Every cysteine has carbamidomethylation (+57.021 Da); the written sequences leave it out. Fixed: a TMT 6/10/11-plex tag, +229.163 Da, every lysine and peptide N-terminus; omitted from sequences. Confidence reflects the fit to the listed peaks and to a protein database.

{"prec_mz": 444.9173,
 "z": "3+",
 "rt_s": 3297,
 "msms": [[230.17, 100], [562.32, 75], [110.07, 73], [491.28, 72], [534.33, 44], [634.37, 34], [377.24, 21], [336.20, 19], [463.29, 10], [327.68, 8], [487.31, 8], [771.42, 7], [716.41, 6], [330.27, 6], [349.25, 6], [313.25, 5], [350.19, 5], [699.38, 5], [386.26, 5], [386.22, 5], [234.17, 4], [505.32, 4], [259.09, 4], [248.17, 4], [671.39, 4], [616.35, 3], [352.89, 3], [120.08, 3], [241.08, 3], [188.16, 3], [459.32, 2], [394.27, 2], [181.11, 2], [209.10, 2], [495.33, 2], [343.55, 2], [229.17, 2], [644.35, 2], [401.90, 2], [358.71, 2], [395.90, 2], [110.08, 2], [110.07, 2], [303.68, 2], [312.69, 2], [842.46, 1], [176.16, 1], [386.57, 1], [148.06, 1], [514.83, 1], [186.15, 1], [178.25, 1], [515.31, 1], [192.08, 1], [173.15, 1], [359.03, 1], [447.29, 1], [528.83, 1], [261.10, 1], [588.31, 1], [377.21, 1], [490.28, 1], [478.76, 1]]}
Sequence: FNAHKEE - 0.99
Formula: C54[13C]8H95N13[15N]2O17
Precursor mass error: +4.6 ppm
Share of listed intensity explained: 82%
Protein match: Stage 0 sporulation protein A homolog (Dhaf_1367, B8G2A5)
Protein positions: 224-230
Measured neutral mass: 1331.730 Da
Residues whose order the peaks leave open: none
Peak identities:
Imm-H: 110.07
Imm-F: 120.08
y1: 148.06
AH-CO internal: 181.11
AH internal: 209.10
whole tag: 230.17
y2-H2O: 259.09
a1: 349.25
b4 2+: 350.19
y4-H2O 2+: 377.21
b1: 377.24
y4 2+: 386.22
KE-CO internal: 459.32
a2: 463.29
y6 2+: 478.76
KE internal: 487.31
b2: 491.28
HK internal: 495.33
b5 2+: 528.83
a3: 534.33
b3: 562.32
y3-H2O: 616.35
y3: 634.37
a4: 671.39
b4: 699.38
y4: 771.42
y5: 842.46

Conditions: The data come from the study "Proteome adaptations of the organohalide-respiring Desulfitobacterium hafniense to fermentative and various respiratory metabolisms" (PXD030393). Sample from Desulfitobacterium hafniense DCB-2. Conditions of this sample: strain: DCB-2; material: cells; extract: OFF-Gel peptide fraction; fraction: 05. Proteins were proteolysed with trypsin. MS2 spectra: HCD, acquired on Orbitrap Fusion Lumos.